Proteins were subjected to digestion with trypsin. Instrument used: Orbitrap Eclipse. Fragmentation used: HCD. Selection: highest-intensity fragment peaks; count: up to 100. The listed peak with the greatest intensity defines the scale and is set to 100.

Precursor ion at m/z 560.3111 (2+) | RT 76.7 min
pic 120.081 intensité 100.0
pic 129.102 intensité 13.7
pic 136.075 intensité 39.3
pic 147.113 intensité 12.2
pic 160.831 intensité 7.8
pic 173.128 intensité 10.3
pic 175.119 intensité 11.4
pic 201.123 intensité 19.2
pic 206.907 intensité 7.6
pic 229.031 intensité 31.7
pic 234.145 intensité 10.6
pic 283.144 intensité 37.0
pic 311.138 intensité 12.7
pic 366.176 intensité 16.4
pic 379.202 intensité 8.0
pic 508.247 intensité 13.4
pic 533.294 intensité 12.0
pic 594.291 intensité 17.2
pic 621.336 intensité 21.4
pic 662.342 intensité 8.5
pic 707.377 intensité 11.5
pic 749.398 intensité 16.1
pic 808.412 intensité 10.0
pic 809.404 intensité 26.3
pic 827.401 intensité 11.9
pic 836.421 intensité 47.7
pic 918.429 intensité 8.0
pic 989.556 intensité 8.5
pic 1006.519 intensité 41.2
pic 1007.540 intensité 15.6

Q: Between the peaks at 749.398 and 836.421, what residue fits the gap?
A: The spacing comes out at 87.023. That corresponds to serine (S), residue mass 87.032.

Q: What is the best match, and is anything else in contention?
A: IGLSQLEGFR
Match confidence: very strong

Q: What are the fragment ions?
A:
  120.081 imm. F
  836.421 y7
  1006.519 y9
  621.336 y5
  201.123 LS internal
  749.398 y6
  508.247 y4
  175.119 y1
  173.128 LS-CO internal
  379.202 y3